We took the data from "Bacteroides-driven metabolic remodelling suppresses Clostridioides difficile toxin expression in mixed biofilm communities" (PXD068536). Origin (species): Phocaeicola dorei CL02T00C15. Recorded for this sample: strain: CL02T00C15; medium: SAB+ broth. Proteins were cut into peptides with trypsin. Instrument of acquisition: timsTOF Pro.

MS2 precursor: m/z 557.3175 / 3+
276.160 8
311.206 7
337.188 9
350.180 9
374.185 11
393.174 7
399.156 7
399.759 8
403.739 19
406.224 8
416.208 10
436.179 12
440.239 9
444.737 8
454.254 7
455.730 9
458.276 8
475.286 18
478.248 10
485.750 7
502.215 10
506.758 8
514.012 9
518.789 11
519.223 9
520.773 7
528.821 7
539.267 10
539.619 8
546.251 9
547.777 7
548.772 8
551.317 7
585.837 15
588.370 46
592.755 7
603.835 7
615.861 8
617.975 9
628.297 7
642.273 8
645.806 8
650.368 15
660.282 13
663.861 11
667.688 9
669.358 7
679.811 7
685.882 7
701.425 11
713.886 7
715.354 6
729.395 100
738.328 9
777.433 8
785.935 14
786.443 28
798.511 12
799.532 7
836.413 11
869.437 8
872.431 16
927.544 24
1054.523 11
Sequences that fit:
* VLSAEDKEPLIGATVK: 0.99
Mods: none; Molecular formula: C74H128N18O25; Calculated monoisotopic mass: 1668.9298 Da; Precursor error: +0.5 ppm; Share of listed intensity explained: 40%; Neutral mass: 1668.931 Da
Annotated peaks: 475.286 y5, 588.370 y6, 798.511 y8, 399.759 y8++, 927.544 y9, 585.837 y11++, 650.368 y12++, 685.882 y13++, 729.395 y14++, 785.935 y15++, 872.431 b8, 777.433 y15-NH3++, 551.317 precursor-H2O+++, 502.215 EDKE internal